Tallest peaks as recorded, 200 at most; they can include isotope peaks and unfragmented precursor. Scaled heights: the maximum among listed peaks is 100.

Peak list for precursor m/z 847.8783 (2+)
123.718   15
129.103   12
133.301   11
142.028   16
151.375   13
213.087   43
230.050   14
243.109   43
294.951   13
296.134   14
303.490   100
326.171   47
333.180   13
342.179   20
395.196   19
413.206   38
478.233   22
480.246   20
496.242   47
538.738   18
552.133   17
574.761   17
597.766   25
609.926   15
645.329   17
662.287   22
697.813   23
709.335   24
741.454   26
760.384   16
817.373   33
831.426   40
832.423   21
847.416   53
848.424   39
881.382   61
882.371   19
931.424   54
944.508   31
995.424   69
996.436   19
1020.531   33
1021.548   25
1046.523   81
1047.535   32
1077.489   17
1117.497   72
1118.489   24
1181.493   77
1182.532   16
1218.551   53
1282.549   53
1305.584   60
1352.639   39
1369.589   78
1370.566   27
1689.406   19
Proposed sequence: DPLSTWNGDASTQM[+15.9949]R
Reliability: 0.99
Close rivals: none in contention
Molecular formula: C69H107N21O27S
Theoretical neutral mass: 1693.7366 Da
Error: +3.2 ppm
Bonds covered: 7 of 14
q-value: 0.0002
Observed mass: 1693.742 Da
Order not shown by the fragments: D1-P2, G8-D9, A10-R15
Annotated peaks: 213.087 b2, 326.171 b3, 395.196 b4-H2O, 413.206 b4, 496.242 b5-H2O, 645.329 y6-CH4SO, 709.335 y6, 881.382 y8, 931.424 y9-CH4SO, 995.424 y9, 1181.493 y10, 1218.551 y11-CH4SO, 1282.549 y11, 1305.584 y12-CH4SO, 1369.589 y12

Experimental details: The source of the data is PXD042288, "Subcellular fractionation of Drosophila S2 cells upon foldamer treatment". Sample source (organism): Drosophila melanogaster. Conditions of this sample: material: cultured cells; medium: Schneider's Drosophila medium; time: 48 h. Digestion enzyme: trypsin. Instrument: Q Exactive HF; fragmentation: HCD.